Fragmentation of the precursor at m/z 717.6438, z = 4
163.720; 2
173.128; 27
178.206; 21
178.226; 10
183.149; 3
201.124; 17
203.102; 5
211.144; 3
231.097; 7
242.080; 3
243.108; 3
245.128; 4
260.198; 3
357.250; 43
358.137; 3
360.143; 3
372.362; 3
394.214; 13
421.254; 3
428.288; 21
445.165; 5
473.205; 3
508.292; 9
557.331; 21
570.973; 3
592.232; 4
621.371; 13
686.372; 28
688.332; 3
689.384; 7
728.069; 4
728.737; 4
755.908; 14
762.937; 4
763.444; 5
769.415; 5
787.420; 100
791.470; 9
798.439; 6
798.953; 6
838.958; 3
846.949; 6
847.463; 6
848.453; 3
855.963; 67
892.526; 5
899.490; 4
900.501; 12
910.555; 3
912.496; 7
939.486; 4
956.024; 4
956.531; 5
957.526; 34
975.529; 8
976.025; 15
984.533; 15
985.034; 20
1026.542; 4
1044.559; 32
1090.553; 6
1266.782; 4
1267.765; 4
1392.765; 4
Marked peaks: 260.198 y2+ | 357.250 y3+ | 428.288 y4+ | 557.331 y5+ | 686.372 y6+ | 787.420 y7+ | 394.214 y7++ | 900.501 y8+ | 957.526 y9+ | 1044.559 y10+ | 201.124 b2+ | 508.292 b5+ | 621.371 b6+ | 892.526 b9+ | 762.937 b15++ | 855.963 b17++ | 570.973 b17+++ | 956.024 b19++ | 984.533 b20++ | 728.069 b22+++ | 769.415 y7-H2O+ | 1026.542 y10-H2O+ | 975.529 b20-H2O++ | 976.025 b20-NH3++ | 173.128 a2+ | 183.149 int PL-CO | 203.102 int TE-CO | 211.144 int PL | 231.097 int TE | 243.108 int NGA | 358.137 int NGAD | 360.143 int TEE | 421.254 int LGHL | 763.444 b15++ M+1 | 956.531 b19++ M+1 | 985.034 b20++ M+1
Best hit: TVLGHLGITKVFSNGADLSGITEEAPLK - 99%
Mods: none
Chemical formula: C128H211N33O41
Precursor mass error: +0.7 ppm
Explained intensity: 78%
Cleavages seen: 15 of 27
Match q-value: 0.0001
Measured neutral mass: 2866.546 Da
Residues the ladder does not order: T1-V2, L3-H5, G7-T9, K10-G15, A16-D17, L27-K28

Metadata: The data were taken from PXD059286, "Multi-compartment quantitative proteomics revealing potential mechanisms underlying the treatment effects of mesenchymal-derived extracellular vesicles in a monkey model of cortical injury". Sample source (organism): Macaca mulatta. Conditions of this sample: material: depleted plasma; health: cortical injury of primary motor cortex; time: 14 days after injury (before second infusion). The enzyme used for digestion was trypsin. Tandem mass spectra were obtained on Orbitrap Fusion Lumos by means of HCD fragmentation.